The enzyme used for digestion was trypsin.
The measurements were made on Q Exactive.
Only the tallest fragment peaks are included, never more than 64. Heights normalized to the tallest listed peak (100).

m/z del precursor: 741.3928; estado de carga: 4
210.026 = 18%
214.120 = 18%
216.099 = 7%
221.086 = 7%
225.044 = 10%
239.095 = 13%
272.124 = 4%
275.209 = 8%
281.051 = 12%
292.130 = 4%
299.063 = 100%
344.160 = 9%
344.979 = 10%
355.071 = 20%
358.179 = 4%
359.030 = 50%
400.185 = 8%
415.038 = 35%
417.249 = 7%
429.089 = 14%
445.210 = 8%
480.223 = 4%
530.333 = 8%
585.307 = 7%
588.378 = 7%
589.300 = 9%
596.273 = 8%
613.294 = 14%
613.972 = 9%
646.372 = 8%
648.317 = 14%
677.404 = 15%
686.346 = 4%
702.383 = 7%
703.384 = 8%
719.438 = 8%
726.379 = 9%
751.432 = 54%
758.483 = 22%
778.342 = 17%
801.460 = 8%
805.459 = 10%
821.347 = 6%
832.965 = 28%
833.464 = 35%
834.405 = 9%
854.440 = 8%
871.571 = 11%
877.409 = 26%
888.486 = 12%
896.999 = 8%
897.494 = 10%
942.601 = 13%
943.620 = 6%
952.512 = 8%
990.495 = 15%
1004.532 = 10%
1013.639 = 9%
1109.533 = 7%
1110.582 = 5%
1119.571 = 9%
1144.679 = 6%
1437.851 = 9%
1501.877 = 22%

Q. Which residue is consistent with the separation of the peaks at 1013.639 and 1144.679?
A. The observed gap, 131.040, agrees with the residue mass of methionine (M), 131.040.

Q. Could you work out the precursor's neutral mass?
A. First m/z − 1.00728, then × 4: 2961.542 Da.

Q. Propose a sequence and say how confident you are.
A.
  NVQDGVIGATSQQYPLM[Oxidation]MAALGIEAIKK: 90%
  NVQDGVIGATSQQYPLMM[Oxidation]AALGIEAIKK: 10%

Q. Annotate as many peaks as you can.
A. y2 (275.209), y5 (588.378), y7 (758.483), y8 (871.571), y9 (942.601), y10 (1013.639), y11 (1144.679), y12²⁺ (646.372), y14 (1501.877), y14²⁺ (751.432), y15²⁺ (832.965), y16²⁺ (896.999), y18²⁺ (1004.532), b2 (214.120), b6 (613.294), b7 (726.379), b9 (854.440), y14-CH4SO (1437.851), y14-CH4SO²⁺ (719.438), y16-NH3²⁺ (888.486), y17-NH3²⁺ (952.512), y21-NH3²⁺ (1110.582), b6-NH3 (596.273), a6 (585.307), internal DGV (272.124), internal SQQ (344.160), internal PLM[Oxidation] (358.179), internal VQDG (400.185), internal TSQQ (445.210), y15²⁺ 13C (833.464), y16²⁺ 13C (897.494)

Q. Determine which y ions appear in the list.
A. y2, y5, y7, y8, y9, y10, y11, y12, y14, y15, y16 and y18.

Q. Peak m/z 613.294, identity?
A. m/z 613.294 is labelled b6, which refers to the first 6 residues (NVQDGV), charge 1+.

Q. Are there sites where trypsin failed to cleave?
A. Yes: after K27 (1 in all).

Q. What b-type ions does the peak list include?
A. b2, b6, b7 and b9.